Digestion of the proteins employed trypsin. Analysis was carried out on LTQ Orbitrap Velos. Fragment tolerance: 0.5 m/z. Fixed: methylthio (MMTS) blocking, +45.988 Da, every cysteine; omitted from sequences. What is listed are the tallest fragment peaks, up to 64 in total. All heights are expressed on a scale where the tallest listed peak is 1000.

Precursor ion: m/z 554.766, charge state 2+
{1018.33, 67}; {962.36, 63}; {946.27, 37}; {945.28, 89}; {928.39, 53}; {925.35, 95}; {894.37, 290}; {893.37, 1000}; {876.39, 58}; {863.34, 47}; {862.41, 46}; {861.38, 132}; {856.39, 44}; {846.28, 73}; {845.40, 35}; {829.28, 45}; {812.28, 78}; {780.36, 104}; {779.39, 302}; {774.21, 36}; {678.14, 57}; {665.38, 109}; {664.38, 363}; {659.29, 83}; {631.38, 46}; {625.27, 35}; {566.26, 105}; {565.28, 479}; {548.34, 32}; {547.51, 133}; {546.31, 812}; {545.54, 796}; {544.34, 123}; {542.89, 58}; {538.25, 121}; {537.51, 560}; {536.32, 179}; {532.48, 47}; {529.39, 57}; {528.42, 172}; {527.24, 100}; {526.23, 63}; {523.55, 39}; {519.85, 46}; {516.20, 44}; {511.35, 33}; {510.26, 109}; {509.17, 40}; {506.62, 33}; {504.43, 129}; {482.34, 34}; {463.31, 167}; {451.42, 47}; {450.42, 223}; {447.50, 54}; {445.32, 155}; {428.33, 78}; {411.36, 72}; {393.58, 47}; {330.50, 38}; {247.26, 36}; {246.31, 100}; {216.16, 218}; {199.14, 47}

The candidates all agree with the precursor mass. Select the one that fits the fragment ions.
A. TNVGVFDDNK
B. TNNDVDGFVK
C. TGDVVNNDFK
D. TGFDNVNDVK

(B)
Per candidate, the matched b and y ions number 5 for A, 16 for B, 3 for C and 4 for D.

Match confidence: 0.99
Peak identities: 893.37 y8, 545.54 parent-H2O++, 565.28 y5, 664.38 y6, 779.39 y7, 894.37 y8 isotope, 450.42 y4, 216.16 b2, 445.32 b4, 504.43 y9++, 544.34 b5, 665.38 y6 isotope, 566.26 y5 isotope, 780.36 y7 isotope, 527.24 b5-NH3, 246.31 y2, 659.29 b6, 428.33 b4-NH3, 846.28 b8-NH3, 962.36 b9, 526.23 b5-H2O, 876.39 y8-NH3, 451.42 y4 isotope, 863.34 b8, 199.14 b2-NH3, 845.40 b8-H2O